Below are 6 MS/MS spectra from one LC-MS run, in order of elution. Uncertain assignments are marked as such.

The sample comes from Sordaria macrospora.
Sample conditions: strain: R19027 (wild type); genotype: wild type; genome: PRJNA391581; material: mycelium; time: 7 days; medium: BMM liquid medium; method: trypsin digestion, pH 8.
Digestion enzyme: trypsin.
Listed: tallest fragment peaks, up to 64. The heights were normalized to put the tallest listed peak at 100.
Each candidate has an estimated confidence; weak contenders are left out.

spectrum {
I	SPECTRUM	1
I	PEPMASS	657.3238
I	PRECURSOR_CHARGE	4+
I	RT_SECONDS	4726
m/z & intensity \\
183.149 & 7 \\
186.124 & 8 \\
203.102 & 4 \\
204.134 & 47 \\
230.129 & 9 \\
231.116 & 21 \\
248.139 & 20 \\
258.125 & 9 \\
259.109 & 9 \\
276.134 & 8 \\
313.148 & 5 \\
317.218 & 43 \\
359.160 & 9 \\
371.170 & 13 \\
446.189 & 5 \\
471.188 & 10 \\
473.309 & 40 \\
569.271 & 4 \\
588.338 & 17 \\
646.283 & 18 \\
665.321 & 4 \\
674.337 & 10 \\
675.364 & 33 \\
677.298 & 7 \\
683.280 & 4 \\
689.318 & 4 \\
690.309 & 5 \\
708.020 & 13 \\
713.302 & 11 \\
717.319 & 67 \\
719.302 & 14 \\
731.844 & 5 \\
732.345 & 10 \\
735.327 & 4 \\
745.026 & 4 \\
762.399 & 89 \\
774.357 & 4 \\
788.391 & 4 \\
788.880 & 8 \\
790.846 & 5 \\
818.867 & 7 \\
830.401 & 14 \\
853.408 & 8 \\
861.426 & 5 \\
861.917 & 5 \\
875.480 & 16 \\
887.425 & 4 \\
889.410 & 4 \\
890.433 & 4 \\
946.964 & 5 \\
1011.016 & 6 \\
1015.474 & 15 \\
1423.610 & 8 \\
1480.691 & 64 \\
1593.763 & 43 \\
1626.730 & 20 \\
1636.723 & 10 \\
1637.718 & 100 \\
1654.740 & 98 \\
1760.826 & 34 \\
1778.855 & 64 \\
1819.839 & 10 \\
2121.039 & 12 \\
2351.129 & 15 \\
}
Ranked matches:
1) QFTETGAIGQIGEAVGGPLSSDGVIGK plus a potassium ion in place of a proton (+37.956 Da), site not determined (fairly high, 90%)
Peak identities: 1637.718 is b17-NH3, 1654.740 is b17, 762.399 is y8, 717.319 is b7-H2O, 1778.855 is y19, 1480.691 is y16, 204.134 is y2, 1593.763 is y17, 317.218 is y3, 473.309 is y5, 1760.826 is y19-H2O, 675.364 is y7, 248.139 is a2, 646.283 is b6-H2O, 588.338 is y6, 875.480 is y9, 2351.129 is y25, 1015.474 is b10-H2O, 830.401 is b8-H2O, 2121.039 is y23, 732.345 is y16-NH3++, 1636.723 is b17-H2O, 258.125 is b2-H2O, 259.109 is b2-NH3, 788.880 is y17-NH3++, 1423.610 is b14-H2O, 186.124 is y2-H2O, 276.134 is b2, 861.426 is y18++, 731.844 is y16-H2O++, 735.327 is b7, 788.391 is y17-H2O++, 887.425 is b9-H2O

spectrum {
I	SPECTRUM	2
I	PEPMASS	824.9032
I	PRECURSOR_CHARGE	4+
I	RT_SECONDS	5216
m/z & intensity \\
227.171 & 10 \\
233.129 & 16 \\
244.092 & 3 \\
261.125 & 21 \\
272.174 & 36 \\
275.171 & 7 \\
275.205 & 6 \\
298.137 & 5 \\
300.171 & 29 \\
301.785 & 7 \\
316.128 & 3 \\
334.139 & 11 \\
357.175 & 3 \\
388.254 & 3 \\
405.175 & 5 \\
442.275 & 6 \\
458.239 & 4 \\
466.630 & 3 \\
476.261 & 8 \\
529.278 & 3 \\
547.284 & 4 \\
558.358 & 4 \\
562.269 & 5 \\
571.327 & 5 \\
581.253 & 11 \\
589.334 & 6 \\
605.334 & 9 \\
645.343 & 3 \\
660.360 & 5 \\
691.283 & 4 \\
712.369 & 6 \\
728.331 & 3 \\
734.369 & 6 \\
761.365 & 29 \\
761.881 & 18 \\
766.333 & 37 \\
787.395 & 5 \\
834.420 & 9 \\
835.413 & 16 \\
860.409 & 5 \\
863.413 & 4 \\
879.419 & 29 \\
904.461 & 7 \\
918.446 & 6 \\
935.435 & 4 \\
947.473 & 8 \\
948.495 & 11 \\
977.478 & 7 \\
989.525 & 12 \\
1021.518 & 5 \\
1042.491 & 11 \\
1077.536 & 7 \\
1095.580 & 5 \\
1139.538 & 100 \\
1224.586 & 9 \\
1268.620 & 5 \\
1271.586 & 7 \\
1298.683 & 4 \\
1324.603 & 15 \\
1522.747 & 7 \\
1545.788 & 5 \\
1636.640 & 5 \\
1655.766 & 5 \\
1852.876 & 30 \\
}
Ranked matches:
1) AFDAVEGAVGGKPVWVTETGWPYIGQTW[Dioxidation]DK (very low, 35%)
2) other (medium, 65%)
Peak identities: 1139.538 is y9, 766.333 is y6, 879.419 is y7, 334.139 is b3, 1042.491 is y8, 581.253 is y4, 834.420 is b17-NH3++, 977.478 is b20-H2O++, 734.369 is b15-NH3++, 712.369 is int PVWVTE, 405.175 is b4, 860.409 is b9, 1268.620 is y22++, 1298.683 is b14, 316.128 is b3-H2O, 357.175 is int AVEG

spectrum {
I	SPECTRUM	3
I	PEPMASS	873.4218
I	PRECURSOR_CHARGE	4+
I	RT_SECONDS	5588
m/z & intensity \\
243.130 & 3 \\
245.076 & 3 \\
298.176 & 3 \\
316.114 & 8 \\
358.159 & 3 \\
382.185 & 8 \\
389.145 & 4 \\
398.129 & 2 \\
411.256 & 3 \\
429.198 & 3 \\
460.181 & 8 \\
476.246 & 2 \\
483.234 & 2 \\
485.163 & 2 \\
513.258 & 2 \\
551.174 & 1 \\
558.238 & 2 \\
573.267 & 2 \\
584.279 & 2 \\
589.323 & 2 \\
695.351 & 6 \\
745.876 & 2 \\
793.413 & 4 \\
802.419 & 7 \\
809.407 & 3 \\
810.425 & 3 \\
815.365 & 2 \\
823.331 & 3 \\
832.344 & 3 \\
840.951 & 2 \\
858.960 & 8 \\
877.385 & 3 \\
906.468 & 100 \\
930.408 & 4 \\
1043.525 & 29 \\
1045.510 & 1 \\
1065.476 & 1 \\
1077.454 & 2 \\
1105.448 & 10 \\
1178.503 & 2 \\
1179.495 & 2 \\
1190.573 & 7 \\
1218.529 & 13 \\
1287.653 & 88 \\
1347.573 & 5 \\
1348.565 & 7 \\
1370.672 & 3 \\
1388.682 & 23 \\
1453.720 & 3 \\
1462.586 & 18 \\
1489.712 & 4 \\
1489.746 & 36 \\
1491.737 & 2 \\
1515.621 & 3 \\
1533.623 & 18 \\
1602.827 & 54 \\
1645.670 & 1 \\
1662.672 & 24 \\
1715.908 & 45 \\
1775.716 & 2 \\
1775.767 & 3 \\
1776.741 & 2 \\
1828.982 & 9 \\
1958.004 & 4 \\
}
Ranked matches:
1) D[Dehydrated]GENSTFDKELEDAEIIITTPFHPGYLTAER (low, 50%)
2) DGENSTFD[Dehydrated]KELEDAEIIITTPFHPGYLTAER (very low, 20%)
3) DGE[Dehydrated]NSTFDKELEDAEIIITTPFHPGYLTAER (very low, 5%)
4) other (very low, 25%)
Same sequence; the site is what is uncertain.
Peak identities (top candidate): 906.468 is y8, 1287.653 is y11, 1602.827 is y14, 1715.908 is y15, 1489.746 is y13, 1043.525 is y9, 1662.672 is b15, 1388.682 is y12, 1462.586 is b13, 1533.623 is b14, 1218.529 is b11, 1105.448 is b10, 1828.982 is y16, 316.114 is int EDA, 382.185 is int PFH, 1348.565 is b12 M+1, 1190.573 is y10, 1347.573 is b12, 1958.004 is y17, 793.413 is y14-NH3++, 1515.621 is b14-H2O, 809.407 is y7, 1370.672 is y12-H2O, 823.331 is b15-NH3++, 429.198 is int LEDA, 245.076 is int ED, 1775.767 is b16, 358.159 is int LED, 589.323 is y5, 513.258 is y9-H2O++, 483.234 is int TPFH, 485.163 is b5, 476.246 is y4, 398.129 is b4, 1645.670 is b15-NH3

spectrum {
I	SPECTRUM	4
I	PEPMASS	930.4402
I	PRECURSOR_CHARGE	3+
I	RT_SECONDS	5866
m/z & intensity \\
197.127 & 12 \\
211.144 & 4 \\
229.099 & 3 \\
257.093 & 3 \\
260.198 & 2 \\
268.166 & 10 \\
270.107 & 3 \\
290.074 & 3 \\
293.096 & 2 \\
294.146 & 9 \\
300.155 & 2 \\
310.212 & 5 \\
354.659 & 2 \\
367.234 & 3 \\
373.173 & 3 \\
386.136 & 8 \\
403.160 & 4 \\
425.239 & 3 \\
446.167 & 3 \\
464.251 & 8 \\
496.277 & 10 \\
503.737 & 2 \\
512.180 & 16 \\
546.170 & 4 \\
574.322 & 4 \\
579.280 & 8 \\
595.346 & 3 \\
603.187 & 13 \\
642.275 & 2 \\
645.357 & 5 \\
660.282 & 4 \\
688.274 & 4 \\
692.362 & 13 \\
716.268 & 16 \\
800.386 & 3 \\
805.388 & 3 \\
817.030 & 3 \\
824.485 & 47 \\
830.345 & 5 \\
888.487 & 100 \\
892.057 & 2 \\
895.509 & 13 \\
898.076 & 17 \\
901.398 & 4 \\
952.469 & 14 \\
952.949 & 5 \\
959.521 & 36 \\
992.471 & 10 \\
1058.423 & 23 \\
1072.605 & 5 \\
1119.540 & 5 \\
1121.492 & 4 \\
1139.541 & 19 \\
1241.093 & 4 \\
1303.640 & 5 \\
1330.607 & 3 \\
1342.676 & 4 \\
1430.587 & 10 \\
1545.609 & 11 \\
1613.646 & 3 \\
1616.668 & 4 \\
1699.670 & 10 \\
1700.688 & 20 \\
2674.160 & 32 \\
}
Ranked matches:
1) C[Pyro-carbamidomethyl]LEC[Carbamidomethyl]GIDNLDKEDATIAPVIDAVM[Oxidation]K (medium, 75%)
2) other (very low, 25%)
Peak identities: 888.487 is y8, 824.485 is y8-CH4SO, 959.521 is y9, 1058.423 is b9, 1700.688 is b15-NH3, 716.268 is b6, 692.362 is y6, 603.187 is b5, 197.127 is int PV, 1545.609 is b13, 496.277 is int PVIDA, 1430.587 is b12, 1699.670 is b15-H2O, 268.166 is int APV, 294.146 is y2, 579.280 is y5, 386.136 is b3, 464.251 is y4, 1072.605 is y10, 310.212 is int PVI, 1616.668 is b14, 688.274 is a6, 403.160 is int LEC[Carbamidomethyl], 1342.676 is y13-NH3, 546.170 is b4, 257.093 is b2, 425.239 is int PVID, 595.346 is int PVIDAV, 229.099 is a2, 373.173 is int DKE, 446.167 is int C[Carbamidomethyl]GID, 642.275 is b11-H2O++, 300.155 is int IDA

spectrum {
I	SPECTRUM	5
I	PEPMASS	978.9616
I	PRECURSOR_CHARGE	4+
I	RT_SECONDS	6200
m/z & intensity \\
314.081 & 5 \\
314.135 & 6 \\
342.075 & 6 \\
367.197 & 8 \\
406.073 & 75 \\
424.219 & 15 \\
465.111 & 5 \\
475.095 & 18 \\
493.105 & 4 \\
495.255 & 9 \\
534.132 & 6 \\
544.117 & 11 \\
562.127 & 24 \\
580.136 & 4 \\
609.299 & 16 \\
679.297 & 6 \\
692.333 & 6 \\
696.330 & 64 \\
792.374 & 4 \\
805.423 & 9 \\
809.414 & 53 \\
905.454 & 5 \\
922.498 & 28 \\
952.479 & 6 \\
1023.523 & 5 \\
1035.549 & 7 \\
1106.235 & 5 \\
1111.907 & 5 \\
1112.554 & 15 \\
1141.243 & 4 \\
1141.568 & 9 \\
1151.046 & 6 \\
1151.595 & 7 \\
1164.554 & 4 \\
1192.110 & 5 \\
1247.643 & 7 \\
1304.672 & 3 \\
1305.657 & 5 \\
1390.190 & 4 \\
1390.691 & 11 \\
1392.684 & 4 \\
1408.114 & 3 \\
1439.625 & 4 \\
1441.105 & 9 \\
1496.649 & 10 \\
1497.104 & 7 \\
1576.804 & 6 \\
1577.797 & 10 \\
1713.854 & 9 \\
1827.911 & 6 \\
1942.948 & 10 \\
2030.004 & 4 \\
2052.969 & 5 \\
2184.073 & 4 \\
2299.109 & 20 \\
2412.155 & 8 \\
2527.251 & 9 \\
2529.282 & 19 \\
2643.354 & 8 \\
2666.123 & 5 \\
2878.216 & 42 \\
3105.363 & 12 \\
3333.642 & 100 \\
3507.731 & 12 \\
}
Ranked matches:
1) C[Pyro-carbamidomethyl]DM[Oxidation]SSPTDIQHLFAQLQDLHGQSGPDILISNAGYGK (medium, 75%)
2) other (very low, 25%)
Peak identities: 3333.642 is y31, 406.073 is b3, 696.330 is y7, 809.414 is y8, 2878.216 is b26, 922.498 is y9, 562.127 is b5-H2O, 2529.282 is y24, 475.095 is b4-H2O, 609.299 is y6, 424.219 is y4, 3507.731 is y33, 1390.691 is y26++ M+1, 1577.797 is y16 M+1, 1713.854 is y17, 495.255 is y5, 367.197 is y3, 1247.643 is y12, 692.333 is int PTDIQH, 1576.804 is y16, 1827.911 is y34++, 342.075 is b3-CH4SO, 679.297 is y7-NH3, 314.135 is int PTD, 2052.969 is y20-NH3, 2666.123 is b24, 1111.907 is y31+++, 465.111 is a4, 905.454 is y18-NH3++, 493.105 is b4, 580.136 is b5, 1439.625 is b26++, 792.374 is y8-NH3, 1390.190 is y26++, 1304.672 is y13

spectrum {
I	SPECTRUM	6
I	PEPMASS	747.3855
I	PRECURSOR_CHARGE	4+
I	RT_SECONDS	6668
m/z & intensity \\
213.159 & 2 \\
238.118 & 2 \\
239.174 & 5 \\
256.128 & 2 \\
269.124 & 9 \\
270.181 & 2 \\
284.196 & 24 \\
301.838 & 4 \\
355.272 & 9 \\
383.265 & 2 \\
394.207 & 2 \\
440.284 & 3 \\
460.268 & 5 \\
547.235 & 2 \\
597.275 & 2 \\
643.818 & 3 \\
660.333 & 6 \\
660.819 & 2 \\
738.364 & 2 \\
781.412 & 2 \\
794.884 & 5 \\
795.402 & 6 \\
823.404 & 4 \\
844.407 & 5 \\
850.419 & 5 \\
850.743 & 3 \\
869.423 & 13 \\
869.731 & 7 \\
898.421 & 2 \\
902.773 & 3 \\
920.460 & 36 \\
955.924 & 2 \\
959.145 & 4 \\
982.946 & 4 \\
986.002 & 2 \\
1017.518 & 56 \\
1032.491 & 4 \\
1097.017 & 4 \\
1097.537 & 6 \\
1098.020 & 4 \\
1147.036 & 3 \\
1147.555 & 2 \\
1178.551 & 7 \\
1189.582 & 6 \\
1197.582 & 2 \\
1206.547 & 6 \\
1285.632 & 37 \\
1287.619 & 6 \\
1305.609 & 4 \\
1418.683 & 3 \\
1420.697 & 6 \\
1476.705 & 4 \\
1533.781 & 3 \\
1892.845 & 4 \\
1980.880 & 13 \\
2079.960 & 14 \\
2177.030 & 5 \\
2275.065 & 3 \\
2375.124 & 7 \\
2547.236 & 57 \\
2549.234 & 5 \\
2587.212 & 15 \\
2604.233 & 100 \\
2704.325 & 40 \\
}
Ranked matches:
1) LGLVGPGTVLVADNMILPGNPPYAEWVR, carrying a calcium ion in place of two protons (+37.947 Da) at an undetermined site (low, 40%)
2) other (low, 60%)
Peak identities: 2604.233 is y24, 2547.236 is y23, 1017.518 is y8, 1285.632 is y11, 920.460 is y7, 284.196 is b3, 2587.212 is y24-NH3, 2079.960 is y18, 1980.880 is y17, 269.124 is int PGN, 355.272 is a4, 2375.124 is y21-H2O, 460.268 is y3, 823.404 is y6, 1892.845 is y16-NH3, 1097.017 is y19++, 440.284 is b5, 2275.065 is y20-NH3, 383.265 is b4, 213.159 is int LV, 270.181 is int GLV, 256.128 is int PGT, 238.118 is int PGT-H2O